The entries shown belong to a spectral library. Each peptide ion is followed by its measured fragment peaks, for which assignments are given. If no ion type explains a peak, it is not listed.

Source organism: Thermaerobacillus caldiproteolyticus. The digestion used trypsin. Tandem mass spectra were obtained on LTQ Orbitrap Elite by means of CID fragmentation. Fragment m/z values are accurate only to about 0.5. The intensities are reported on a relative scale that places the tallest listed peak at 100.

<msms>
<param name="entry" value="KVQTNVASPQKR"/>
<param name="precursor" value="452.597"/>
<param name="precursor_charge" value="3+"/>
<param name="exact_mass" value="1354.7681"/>
<mz_array>175.0 216.2 228.3 264.6 308.2 335.8 344.1 356.4 393.2 431.2 446.8 501.2 528.3 529.2 554.3 564.8 571.2 597.4 614.4 670.4 671.4 686.4 724.4 741.5 828.5</mz_array>
<intensity_array>38 7 5 24 16 7 12 5 7 6 9 10 69 21 25 40 16 7 100 32 13 31 5 15 6</intensity_array>
<annotation>"y1" "y3++" "b2" "y4++" "y5++" "b6++" "y6++" "b3" "y7++" "y3" "parent-H2O+++" "y9++" "y4" "y4 isotope" "b5-NH3" "y10++" "b5" "y5-H2O" "y11++" "b6" "b6 isotope" "y6" "b7-NH3" "b7" "b8"</annotation>
</msms>
How sure: very high